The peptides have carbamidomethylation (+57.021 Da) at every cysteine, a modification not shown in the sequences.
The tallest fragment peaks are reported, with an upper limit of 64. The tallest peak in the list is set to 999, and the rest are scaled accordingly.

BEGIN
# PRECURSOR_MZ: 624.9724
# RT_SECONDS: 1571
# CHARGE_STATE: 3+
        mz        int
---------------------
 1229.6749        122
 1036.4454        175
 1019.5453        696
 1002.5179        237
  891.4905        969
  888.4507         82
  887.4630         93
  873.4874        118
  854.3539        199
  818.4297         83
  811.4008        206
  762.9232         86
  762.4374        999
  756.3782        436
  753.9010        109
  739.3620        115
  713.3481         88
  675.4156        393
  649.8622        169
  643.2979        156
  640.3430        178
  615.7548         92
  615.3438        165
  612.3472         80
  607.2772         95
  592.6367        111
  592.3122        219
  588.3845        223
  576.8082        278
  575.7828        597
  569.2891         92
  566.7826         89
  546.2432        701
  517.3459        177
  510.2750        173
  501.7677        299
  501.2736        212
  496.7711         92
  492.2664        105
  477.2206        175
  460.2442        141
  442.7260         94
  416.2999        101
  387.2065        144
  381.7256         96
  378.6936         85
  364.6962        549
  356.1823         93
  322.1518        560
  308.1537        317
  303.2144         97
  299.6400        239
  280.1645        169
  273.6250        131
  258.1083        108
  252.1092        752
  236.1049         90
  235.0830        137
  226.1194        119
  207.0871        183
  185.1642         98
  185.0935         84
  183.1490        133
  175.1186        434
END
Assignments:
| m/z | ion |
|---|---|
| 175.1186 | y1 +R |
| 303.2144 | y2 +K |
| 416.2999 | y3 +L |
| 517.3459 | y4 +T |
| 588.3845 | y5 +A |
| 675.4156 | y6 +S |
| 762.4374 | y7 +S |
| 381.7256 | y7++ |
| 891.4905 | y8 +E |
| 1019.5453 | y9 +Q |
| 510.2750 | y9++ |
| 1229.6749 | y11 +PL |
| 615.3438 | y11++ |
| 811.4008 | y14++ +PQS[Phospho] |
| 252.1092 | b2 +HN |
| 477.2206 | b4 +PQ |
| 854.3539 | b7 +S[Phospho]PL |
| 873.4874 | y8-H2O |
| 1002.5179 | y9-NH3 |
| 501.2736 | y9-H2O++ |
| 501.7677 | y9-NH3++ |
| 649.8622 | y12-H3PO4++ |
| 235.0830 | b2-NH3 |
| 546.2432 | b5-H3PO4 |
| 273.6250 | b5-H3PO4++ |
| 643.2979 | b6-H3PO4 |
| 322.1518 | b6-H3PO4++ |
| 756.3782 | b7-H3PO4 |
| 378.6936 | b7-H3PO4++ |
| 442.7260 | b8-H3PO4++ |
| 592.3122 | p-H3PO4+++ |
| 226.1194 | internal-PQ |
| 258.1083 | internal-QE |
Likeliest peptide: HNPQS[Phospho]PLQESSATLKR - secure, 99%
Modified residues: phosphorylation on S5
Elemental formula: C75H126N25O29P
Calculated monoisotopic mass: 1871.8891 Da
Matched intensity: 67%
Source protein: Protein deacetylase HDAC6 (Hdac6, Q9Z2V5)
Position in protein: 17-32
Organism: Mus musculus
Measured neutral mass: 1871.895 Da

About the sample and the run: In terms of species, the sample is from Mus musculus. Recorded for this sample: strain: C57; material: sensorimotor cortex homogenate; treatment: monomeric alpha-synuclein (control); time: 3 months post-injection; extract: phosphopeptide enrichment (PolyMAC). Digestion protease: trypsin. MS instrument: Orbitrap Fusion Lumos | fragmentation: HCD.